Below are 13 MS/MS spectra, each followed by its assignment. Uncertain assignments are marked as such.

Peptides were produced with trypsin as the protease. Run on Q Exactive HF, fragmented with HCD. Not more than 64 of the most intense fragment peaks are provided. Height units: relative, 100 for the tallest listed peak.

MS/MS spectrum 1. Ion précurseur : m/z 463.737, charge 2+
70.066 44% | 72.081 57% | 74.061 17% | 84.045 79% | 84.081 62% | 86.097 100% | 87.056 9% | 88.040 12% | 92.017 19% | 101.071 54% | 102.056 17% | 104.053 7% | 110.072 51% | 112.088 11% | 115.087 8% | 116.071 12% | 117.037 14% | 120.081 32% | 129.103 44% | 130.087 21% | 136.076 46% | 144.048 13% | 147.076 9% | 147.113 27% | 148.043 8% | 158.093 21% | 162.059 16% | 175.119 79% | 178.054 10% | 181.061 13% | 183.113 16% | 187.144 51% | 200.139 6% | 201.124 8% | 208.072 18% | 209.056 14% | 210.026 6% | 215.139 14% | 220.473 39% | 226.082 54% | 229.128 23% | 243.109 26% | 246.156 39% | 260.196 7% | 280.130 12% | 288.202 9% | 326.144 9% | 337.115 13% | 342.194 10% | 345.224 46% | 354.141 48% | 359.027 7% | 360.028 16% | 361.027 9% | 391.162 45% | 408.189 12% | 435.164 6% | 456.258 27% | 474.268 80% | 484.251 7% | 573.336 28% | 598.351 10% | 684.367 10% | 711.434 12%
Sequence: (pyro)-QNQVEVAR
Match confidence: very high
Next best: none in contention
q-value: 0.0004
Observed mass: 925.459 Da
Peak annotations:
72.081,imm V
84.045,a1
87.056,imm N
101.071,imm Q
102.056,imm E
112.088,imm R-NH3
158.093,y1-NH3
175.119,y1
208.072,b2-H2O
209.056,b2-NH3
226.082,b2
229.128,y2-NH3
246.156,y2
326.144,a3
337.115,b3-NH3
342.194,y6-H2O++
345.224,y3
354.141,b3
456.258,y4-H2O
474.268,y4
573.336,y5
684.367,y6-NH3

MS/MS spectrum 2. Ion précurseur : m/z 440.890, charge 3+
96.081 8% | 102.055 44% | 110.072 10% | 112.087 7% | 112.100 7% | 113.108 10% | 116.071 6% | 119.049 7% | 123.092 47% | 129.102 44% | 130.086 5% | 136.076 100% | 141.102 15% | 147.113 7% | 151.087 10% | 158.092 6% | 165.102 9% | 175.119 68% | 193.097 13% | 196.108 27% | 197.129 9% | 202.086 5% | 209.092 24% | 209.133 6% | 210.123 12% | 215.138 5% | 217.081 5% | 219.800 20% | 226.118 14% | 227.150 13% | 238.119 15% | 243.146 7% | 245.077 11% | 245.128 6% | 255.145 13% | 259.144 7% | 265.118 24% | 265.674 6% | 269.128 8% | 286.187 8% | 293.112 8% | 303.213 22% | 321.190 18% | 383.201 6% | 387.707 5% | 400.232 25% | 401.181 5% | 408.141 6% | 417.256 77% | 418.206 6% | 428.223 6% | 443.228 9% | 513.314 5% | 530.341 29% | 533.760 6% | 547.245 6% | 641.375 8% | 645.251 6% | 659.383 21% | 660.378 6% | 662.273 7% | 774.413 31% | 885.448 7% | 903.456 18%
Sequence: YELTGLPEQDR
Match confidence: moderate
Next best: none in contention
Observed mass: 1319.648 Da
Peak annotations:
102.055,imm E
112.087,imm R-NH3
136.076,imm Y
158.092,y1-NH3
175.119,y1
265.118,a2
293.112,b2
401.181,y3-NH3
418.206,y3
547.245,y4
774.413,b7
885.448,b8-H2O
903.456,b8

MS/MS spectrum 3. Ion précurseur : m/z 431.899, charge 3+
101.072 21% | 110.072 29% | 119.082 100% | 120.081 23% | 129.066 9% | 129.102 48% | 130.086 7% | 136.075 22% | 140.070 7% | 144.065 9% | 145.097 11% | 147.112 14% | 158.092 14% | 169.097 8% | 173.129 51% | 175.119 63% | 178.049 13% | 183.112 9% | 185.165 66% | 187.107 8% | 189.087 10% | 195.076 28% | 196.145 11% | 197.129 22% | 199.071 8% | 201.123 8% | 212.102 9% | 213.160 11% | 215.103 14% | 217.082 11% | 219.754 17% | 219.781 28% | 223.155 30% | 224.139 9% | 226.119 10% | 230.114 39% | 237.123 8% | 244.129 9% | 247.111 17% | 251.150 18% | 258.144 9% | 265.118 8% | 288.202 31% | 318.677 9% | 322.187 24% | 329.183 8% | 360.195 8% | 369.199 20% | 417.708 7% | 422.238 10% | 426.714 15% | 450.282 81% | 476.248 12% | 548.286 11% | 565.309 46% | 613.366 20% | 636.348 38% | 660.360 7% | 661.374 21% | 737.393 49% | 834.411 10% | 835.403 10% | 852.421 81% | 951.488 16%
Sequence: TQLVDTADKFR
Match confidence: very high
Next best: none in contention
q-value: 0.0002
Observed mass: 1292.675 Da
Peak annotations:
101.072,imm Q
120.081,imm F
158.092,y1-NH3
175.119,y1
185.165,internal-LV-CO
187.107,internal-VD-CO
189.087,internal-DT-CO
199.071,internal-DT-H2O
212.102,b2-H2O
213.160,internal-LV
215.103,internal-VD
217.082,internal-DT
230.114,b2
244.129,internal-DK
318.677,y5++
322.187,y2
360.195,y6-H2O++
369.199,y6++
417.708,y7-H2O++
426.714,y7++
450.282,y3
476.248,y8++
548.286,y4-NH3
565.309,y4
636.348,y5
737.393,y6
834.411,y7-H2O
852.421,y7
951.488,y8

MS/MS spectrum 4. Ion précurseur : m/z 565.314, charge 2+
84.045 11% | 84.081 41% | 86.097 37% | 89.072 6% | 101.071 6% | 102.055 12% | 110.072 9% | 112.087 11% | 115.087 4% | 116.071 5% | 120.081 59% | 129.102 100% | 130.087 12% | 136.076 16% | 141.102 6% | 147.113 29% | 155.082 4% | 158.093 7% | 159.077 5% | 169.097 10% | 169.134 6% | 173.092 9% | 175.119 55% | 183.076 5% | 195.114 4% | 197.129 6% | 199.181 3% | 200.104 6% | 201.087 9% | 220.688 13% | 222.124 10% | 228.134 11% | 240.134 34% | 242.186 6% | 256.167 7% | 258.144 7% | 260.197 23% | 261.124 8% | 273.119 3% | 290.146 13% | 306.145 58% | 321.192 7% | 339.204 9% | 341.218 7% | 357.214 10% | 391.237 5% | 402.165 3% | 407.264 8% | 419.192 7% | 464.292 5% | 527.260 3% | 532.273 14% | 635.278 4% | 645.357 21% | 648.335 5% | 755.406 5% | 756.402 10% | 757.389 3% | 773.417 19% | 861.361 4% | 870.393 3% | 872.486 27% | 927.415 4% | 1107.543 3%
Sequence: EKVQLIEDR
Match confidence: very high
Next best: none in contention
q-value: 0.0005
Observed mass: 1128.613 Da
Peak annotations:
84.045,imm E-H2O
84.081,imm K-NH3
86.097,imm L/I
101.071,imm Q
102.055,a1
112.087,imm R-NH3
158.093,y1-NH3
175.119,y1
240.134,b2-H2O
258.144,b2
273.119,y2-NH3
290.146,y2
339.204,b3-H2O
341.218,internal-VQL
357.214,b3
402.165,y3-NH3
419.192,y3
532.273,y4
645.357,y5
755.406,y6-H2O
773.417,y6
872.486,y7

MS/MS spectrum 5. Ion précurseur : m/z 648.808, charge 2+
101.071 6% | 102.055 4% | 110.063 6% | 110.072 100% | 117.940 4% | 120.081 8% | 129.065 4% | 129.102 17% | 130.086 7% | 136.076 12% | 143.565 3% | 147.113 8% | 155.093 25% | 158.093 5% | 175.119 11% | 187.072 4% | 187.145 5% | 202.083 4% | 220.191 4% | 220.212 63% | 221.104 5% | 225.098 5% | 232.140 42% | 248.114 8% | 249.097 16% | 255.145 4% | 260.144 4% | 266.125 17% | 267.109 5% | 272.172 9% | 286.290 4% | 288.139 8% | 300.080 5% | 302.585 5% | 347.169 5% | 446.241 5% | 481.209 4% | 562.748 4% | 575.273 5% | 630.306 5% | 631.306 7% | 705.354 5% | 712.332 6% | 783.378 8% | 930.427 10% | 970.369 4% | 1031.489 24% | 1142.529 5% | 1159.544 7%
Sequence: HQTFAHEVDGR
Match confidence: very high
Next best: none in contention
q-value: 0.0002
Observed mass: 1295.601 Da
Peak annotations:
101.071,imm Q
102.055,imm E
110.072,imm H
120.081,imm F
158.093,y1-NH3
175.119,y1
232.140,y2
248.114,b2-H2O
249.097,b2-NH3
266.125,b2
267.109,internal-HE
288.139,y5++
347.169,y3
446.241,y4
575.273,y5
712.332,y6
783.378,y7
930.427,y8
1031.489,y9
1142.529,y10-NH3
1159.544,y10

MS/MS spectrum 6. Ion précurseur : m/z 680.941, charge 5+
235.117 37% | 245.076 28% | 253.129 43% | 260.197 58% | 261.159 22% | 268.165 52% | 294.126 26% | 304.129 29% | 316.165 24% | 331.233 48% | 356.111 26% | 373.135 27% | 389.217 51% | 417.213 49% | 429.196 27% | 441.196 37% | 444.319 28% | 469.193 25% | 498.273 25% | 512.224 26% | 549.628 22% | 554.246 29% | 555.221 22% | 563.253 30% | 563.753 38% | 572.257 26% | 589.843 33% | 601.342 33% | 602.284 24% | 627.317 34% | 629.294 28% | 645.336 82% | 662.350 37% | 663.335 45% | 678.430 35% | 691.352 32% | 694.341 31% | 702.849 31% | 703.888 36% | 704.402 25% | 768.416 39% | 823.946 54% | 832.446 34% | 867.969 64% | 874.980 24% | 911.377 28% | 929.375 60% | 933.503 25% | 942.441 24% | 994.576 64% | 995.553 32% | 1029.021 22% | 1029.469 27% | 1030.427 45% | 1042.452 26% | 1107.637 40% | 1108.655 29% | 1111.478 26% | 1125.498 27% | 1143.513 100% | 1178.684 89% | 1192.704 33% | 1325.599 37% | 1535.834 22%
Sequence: LTAM(ox)ATHSESNLSC(cam)FAQEDIAIC(cam)RPHLAIK
Match confidence: high
Next best: none in contention
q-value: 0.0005
Observed mass: 3399.669 Da
Peak annotations:
260.197,y2
268.165,b3-H2O
331.233,y3
373.135,internal-QED
429.196,internal-EDIA
444.319,y4
589.843,y10++
678.430,y6
703.888,y12++
768.416,y13++
823.946,y14-NH3++
832.446,y14++
867.969,y15++
994.576,y8
1107.637,y9
1178.684,y10
1535.834,y13

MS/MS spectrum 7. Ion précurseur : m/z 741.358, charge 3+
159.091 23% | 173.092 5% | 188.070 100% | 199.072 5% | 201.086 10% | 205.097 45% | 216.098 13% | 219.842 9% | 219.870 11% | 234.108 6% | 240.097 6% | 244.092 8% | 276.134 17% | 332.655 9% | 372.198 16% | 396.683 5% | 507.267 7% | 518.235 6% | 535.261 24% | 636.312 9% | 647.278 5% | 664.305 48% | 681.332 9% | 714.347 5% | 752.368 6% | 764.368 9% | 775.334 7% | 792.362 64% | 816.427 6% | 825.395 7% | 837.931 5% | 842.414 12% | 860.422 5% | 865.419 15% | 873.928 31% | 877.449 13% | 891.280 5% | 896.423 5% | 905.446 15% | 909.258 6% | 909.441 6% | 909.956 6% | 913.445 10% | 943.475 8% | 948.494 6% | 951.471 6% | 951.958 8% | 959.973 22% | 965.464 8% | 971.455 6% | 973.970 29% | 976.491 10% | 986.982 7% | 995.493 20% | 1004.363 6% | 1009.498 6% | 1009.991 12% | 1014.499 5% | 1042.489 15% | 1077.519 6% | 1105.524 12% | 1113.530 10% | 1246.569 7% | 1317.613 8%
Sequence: QGMWSKEEIDILM(ox)NNIER
Match confidence: very low
Next best: none in contention
Observed mass: 2221.052 Da
Peak annotations:
159.091,imm W
396.683,y6++
775.334,y6-NH3
792.362,y6
860.422,y14++
905.446,y7
959.973,b16++
1009.991,y16-H2O++
1317.613,b11

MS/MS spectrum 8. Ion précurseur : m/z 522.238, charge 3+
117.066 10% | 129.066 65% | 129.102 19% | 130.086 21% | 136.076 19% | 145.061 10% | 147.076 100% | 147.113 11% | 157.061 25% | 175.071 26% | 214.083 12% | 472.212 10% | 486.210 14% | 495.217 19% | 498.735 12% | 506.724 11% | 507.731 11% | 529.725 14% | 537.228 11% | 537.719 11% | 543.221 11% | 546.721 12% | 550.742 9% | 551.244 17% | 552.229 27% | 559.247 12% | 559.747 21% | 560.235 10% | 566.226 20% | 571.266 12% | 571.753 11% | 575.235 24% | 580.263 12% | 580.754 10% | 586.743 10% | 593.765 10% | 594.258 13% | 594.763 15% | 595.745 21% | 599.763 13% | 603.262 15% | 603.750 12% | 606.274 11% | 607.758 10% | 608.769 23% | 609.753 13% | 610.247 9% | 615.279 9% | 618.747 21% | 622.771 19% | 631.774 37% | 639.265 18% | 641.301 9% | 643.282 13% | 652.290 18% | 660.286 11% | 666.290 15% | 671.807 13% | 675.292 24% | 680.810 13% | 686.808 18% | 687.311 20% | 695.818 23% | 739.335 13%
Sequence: GASLHSSSGGGSSGSSSR
Match confidence: very low
Next best: none in contention
Observed mass: 1563.692 Da
Peak annotations:
129.066,b2
506.724,y12++
580.263,y6
599.763,b15-H2O++
608.769,b15++
609.753,y14-H2O++
610.247,y14-NH3++
643.282,b16-H2O++
652.290,b16++
666.290,y15-H2O++
686.808,b17-H2O++
687.311,b17-H2O++ isotope

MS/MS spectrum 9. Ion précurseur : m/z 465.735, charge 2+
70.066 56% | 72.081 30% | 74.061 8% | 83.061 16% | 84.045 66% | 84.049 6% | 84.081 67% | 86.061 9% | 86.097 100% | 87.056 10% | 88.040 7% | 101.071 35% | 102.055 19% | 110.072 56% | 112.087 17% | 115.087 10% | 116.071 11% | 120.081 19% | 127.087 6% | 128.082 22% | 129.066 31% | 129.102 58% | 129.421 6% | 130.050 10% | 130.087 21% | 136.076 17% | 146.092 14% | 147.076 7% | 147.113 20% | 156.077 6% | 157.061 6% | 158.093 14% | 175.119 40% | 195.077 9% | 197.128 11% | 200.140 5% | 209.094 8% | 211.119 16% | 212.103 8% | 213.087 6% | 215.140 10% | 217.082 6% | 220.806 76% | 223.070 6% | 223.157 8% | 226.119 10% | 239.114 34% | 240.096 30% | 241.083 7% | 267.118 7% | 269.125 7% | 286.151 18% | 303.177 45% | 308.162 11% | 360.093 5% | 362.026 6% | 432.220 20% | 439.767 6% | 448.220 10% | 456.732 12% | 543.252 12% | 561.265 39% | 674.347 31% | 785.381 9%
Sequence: QQIEEQR
Match confidence: high
Next best: none in contention
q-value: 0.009
Observed mass: 929.455 Da
Peak annotations:
84.045,imm E-H2O
86.097,imm L/I
101.071,a1
102.055,imm E
112.087,imm R-NH3
158.093,y1-NH3
175.119,y1
239.114,b2-H2O
240.096,b2-NH3
286.151,y2-NH3
303.177,y2
432.220,y3
456.732,parent-H2O++
543.252,y4-H2O
561.265,y4
674.347,y5
785.381,y6-NH3

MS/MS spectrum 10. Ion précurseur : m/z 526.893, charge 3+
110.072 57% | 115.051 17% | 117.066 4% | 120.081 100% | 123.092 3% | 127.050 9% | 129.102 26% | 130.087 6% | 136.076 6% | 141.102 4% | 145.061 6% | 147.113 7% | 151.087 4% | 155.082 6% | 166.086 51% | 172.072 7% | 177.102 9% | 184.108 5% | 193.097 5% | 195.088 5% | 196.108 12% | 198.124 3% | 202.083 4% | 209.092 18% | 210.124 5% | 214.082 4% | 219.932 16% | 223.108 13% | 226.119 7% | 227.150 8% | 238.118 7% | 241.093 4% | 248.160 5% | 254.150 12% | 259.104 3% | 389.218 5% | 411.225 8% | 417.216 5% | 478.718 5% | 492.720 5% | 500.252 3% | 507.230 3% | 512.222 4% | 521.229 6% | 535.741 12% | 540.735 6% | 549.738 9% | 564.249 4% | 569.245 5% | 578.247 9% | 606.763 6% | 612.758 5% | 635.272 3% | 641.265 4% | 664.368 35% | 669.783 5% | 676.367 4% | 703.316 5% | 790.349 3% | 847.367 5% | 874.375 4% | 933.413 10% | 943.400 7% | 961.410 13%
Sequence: unidentified
Observed mass: 1577.657 Da

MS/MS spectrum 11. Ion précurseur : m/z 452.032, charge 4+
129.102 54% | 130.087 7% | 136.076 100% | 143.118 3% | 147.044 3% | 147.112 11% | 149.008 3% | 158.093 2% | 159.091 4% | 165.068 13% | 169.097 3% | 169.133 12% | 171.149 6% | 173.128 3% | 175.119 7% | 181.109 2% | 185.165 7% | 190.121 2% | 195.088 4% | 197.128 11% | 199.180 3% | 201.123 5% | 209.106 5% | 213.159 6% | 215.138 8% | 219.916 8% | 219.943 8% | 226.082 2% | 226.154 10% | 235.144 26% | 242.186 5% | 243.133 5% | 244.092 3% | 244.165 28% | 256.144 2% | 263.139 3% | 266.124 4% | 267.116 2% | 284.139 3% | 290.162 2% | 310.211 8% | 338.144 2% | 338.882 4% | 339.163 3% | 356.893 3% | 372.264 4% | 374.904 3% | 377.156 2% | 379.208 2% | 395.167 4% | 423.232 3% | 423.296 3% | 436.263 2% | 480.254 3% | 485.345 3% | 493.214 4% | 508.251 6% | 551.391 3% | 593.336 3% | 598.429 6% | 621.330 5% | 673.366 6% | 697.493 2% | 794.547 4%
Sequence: YVLEAHGLKPVILKPK
Match confidence: very high
Next best: none in contention
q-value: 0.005
Observed mass: 1804.099 Da
Peak annotations:
129.102,y1-H2O
130.087,y1-NH3
136.076,imm Y
147.112,y1
226.154,y2-H2O
235.144,a2
244.165,y2
263.139,b2
266.124,internal-AHG
310.211,internal-PVI
338.144,internal-EAH
372.264,y3
379.208,internal-AHGL
395.167,internal-EAHG
423.296,internal-PVIL
436.263,internal-HGLK
485.345,y4
551.391,internal-PVILK
598.429,y5
697.493,y6
794.547,y7

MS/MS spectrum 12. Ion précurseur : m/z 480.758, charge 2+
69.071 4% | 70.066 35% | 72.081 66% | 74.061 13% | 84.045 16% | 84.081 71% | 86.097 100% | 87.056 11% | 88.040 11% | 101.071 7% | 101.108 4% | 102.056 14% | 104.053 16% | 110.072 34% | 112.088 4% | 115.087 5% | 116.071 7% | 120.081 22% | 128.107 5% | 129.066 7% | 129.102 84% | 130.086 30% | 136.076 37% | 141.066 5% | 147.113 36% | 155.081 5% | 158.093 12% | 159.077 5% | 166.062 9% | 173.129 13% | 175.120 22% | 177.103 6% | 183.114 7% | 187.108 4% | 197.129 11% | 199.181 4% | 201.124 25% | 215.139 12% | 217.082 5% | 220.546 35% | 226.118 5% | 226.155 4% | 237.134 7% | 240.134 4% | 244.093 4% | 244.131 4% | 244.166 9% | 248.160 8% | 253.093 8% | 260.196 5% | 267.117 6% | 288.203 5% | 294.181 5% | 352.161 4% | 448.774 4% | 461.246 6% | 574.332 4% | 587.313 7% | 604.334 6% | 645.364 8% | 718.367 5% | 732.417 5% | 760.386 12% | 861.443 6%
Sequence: VTDALNATR
Match confidence: high
Next best: none in contention
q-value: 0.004
Observed mass: 959.501 Da
Peak annotations:
72.081,imm V
74.061,imm T
86.097,imm L/I
87.056,imm N
88.040,imm D
112.088,imm R-NH3
158.093,y1-NH3
173.129,a2
175.120,y1
183.114,b2-H2O
201.124,b2
461.246,y4
574.332,y5
645.364,y6
760.386,y7
861.443,y8

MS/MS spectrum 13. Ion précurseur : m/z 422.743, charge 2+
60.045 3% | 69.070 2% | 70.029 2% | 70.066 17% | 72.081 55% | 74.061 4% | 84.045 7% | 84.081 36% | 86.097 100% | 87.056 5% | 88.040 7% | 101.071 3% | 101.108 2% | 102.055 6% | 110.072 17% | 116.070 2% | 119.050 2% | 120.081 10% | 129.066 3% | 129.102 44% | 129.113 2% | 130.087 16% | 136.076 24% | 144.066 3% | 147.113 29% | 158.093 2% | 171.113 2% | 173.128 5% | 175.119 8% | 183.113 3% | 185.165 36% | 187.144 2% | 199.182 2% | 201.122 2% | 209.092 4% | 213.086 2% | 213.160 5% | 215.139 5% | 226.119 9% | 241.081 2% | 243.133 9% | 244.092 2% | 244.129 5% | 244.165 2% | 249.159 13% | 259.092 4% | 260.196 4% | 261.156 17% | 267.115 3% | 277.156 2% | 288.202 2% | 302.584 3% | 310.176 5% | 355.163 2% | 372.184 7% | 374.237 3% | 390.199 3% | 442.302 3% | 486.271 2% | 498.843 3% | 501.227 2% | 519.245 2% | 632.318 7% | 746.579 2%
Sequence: LVLEENK
Match confidence: very low
Next best: LVIEENK - very low; VIEEINK - very low
Observed mass: 843.471 Da
Peak annotations (first sequence):
72.081,imm V
84.045,imm E-H2O
84.081,imm K-NH3
86.097,imm L/I
87.056,imm N
101.108,imm K
102.055,imm E
129.102,y1-H2O
130.087,y1-NH3
147.113,y1
185.165,a2
213.160,b2
215.139,internal-LE-CO
241.081,internal-EE-H2O
243.133,internal-LE
244.092,internal-EN
244.129,y2-NH3
259.092,internal-EE
261.156,y2
372.184,y3-H2O
390.199,y3
501.227,y4-H2O
519.245,y4